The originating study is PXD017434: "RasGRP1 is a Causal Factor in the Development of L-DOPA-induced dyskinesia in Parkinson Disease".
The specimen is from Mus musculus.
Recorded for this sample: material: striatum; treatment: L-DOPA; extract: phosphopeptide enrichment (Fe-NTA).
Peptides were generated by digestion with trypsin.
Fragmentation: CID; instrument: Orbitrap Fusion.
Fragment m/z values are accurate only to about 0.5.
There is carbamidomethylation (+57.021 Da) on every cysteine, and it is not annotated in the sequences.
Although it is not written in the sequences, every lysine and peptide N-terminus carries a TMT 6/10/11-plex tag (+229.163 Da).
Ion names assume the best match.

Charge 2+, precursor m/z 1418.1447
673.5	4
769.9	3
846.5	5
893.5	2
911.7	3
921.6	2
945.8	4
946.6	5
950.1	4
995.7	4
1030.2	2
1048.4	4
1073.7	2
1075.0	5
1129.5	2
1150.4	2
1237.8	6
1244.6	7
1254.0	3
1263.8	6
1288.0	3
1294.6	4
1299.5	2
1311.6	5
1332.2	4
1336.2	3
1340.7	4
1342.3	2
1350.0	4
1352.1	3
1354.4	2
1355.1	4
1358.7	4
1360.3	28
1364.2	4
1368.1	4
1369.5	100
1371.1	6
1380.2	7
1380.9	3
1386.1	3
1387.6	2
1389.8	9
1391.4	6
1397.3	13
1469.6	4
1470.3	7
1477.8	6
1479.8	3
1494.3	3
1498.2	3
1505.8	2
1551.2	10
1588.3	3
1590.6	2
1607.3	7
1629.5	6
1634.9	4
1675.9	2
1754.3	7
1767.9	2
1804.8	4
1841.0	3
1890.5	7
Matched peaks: 1369.5 -> p-H3PO4(2+), 1244.6 -> y10, 1358.7 -> y11, 1340.7 -> y11-H2O, 673.5 -> b4, 1804.8 -> y16-NH3, 1590.6 -> b14-H3PO4, 1150.4 -> b9-H3PO4, 1129.5 -> y9-H2O, 893.5 -> y7-H2O
Peptide matches:
1. NVTESS[Phospho]SFSGGDNPHVLYSPEFR (speculative)
2. NVTES[Phospho]SSFSGGDNPHVLYSPEFR (speculative)
3. NVTESSS[Phospho]FSGGDNPHVLYSPEFR (speculative)
4. NVTESSSFS[Phospho]GGDNPHVLYSPEFR (speculative)
Protein: Myelin-associated glycoprotein (Mag, P20917); Residues: 541-563; Neutral mass: 2834.275 Da